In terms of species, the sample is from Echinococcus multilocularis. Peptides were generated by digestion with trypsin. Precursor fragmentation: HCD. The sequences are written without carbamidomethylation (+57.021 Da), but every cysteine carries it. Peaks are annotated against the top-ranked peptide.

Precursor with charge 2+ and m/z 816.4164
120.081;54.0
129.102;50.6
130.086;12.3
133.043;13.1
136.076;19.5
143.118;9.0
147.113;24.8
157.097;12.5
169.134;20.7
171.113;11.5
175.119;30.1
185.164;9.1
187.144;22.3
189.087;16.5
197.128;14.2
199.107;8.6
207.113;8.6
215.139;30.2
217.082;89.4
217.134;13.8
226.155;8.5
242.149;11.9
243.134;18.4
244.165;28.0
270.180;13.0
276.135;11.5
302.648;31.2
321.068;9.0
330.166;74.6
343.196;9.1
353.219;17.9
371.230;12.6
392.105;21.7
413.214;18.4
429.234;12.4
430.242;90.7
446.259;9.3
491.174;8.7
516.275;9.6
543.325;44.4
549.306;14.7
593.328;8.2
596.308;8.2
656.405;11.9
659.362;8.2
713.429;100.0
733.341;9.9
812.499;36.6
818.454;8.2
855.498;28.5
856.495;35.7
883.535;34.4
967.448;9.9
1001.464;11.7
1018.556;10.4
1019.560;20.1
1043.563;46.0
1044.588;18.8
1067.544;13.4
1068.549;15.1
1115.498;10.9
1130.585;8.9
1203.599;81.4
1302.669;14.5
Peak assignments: 175.119 is y1 +R | 430.242 is y4 +PSA | 543.325 is y5 +L | 656.405 is y6 +L | 713.429 is y7 +G | 812.499 is y8 +V | 883.535 is y9 +A | 1043.563 is y10 +C | 1203.599 is y11 +C | 1302.669 is y12 +V | 217.082 is b2 +SE | 330.166 is b3 +L | 429.234 is b4 +V | 413.214 is y4-NH3 | 189.087 is a2 | 129.102 is int(VG-CO) | 143.118 is int(AV-CO) | 157.097 is int(VG) | 171.113 is int(AV) | 215.139 is int(EL-CO) | 243.134 is int(EL) | 270.180 is int(VGL) | 321.068 is int(CC) | 392.105 is int(CCA) | 491.174 is int(VCCA) | 133.043 is immonium C(cam)
Peptide matches:
1. SELVCCAVGLLPSAR, almost certain
Molecular formula: C68H118N20O22S2 | Monoisotopic mass: 1630.8171 Da | Share of listed intensity explained: 60% | Bond coverage: 11 of 14 | Protein match: Serine:threonine protein phosphatase 2A 65 kDa (EmuJ_001104400, A0A068YJ33) | Taxon: Echinococcus multilocularis | Precursor neutral mass: 1630.818 Da | Residues the ladder does not order: S1-E2, P12-A14